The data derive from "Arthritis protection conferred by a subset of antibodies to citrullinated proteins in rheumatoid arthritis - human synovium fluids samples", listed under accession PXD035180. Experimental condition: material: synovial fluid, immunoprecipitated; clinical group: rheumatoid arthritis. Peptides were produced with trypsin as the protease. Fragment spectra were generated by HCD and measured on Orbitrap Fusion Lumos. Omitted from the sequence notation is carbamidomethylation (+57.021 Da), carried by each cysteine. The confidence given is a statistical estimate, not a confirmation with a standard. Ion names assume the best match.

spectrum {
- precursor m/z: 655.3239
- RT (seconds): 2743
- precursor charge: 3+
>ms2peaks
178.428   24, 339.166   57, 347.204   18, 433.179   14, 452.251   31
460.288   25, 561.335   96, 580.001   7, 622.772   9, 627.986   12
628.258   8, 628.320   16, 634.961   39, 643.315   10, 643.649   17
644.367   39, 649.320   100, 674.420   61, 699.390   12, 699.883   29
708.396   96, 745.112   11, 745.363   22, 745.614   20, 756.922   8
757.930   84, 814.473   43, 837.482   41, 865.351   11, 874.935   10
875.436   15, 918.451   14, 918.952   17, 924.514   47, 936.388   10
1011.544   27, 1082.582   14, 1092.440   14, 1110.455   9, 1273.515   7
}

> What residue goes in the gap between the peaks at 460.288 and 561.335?
A difference of 101.047 is observed; it matches threonine (T), residue mass 101.048.

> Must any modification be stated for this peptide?
Yes, it bears oxidation on M7.

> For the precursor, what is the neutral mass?
1962.950 Da, where the mass equals 3 times (m/z − 1.00728).

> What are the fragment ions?
347.204 y3 +TAR | 460.288 y4 +L | 561.335 y5 +T | 674.420 y6 +L | 837.482 y7 +Y | 924.514 y8 +S | 1011.544 y9 +S | 1082.582 y10 +A | 874.935 y15++ | 918.451 y16++ +S | 865.351 b7-NH3 | 433.179 b7-NH3++ | 936.388 b8-NH3 | 1110.455 b10-NH3 | 1273.515 b11-NH3 | 649.320 precursor-H2O+++ | 875.436 y15++ iso1 | 918.952 y16++ iso1

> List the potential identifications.
QSNNKYM(ox)ASSYLTLTAR
Probability: 99%

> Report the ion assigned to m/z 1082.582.
You are looking at y10 at m/z 1082.582, which corresponds to the last 10 residues (ASSYLTLTAR), charge 1+.